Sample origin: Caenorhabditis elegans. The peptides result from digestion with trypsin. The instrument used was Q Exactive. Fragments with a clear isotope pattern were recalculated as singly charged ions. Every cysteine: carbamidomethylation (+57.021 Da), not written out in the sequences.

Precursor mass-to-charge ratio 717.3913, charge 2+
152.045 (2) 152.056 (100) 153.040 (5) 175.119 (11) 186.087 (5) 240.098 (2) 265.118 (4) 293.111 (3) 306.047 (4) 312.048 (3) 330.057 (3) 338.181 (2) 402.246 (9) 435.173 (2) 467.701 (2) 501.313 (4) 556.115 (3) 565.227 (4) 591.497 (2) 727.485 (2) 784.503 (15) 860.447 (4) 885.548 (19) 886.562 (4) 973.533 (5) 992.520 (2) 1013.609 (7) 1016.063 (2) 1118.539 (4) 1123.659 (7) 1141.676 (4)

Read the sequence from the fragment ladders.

Given a precursor m/z of 717.3913 and a charge of 2+, the neutral mass equals 1432.768 Da.

Reading the y ions from the C-terminus, with water plus a proton (19.018) as the start:
y1 175.119: +156.101 = R
y3 402.246: +227.127 = possibly A + R, or L/I + N, or Q + V
y4 501.313: +99.067 = V
y6 727.485: +226.172 = possibly L/I + L/I
y7 784.503: +57.018 = G
y8 885.548: +101.045 = T
y9 1013.609: +128.061 = Q
y10 1141.676: +128.067 = Q
Delta mass, final y ion to intact peptide (MH+): 292.10 = possibly E + Y

From these steps alone: [292.10]QQTG[226.172]V[227.127]R.

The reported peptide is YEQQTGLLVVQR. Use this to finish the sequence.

YE weighs 292.106, for the gap of 292.10.
LL weighs 226.168, for the gap of 226.172.
VQ weighs 227.127, for the gap of 227.127.
Peptide mass: 1432.767 Da (calculated).

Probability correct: 0.99
Annotated peaks: [(175.12, "y1"), (265.12, "a2"), (293.11, "b2"), (402.25, "y3"), (501.31, "y4"), (727.49, "y6"), (784.50, "y7"), (885.55, "y8"), (1013.61, "y9"), (1123.66, "y10-H2O"), (1141.68, "y10")]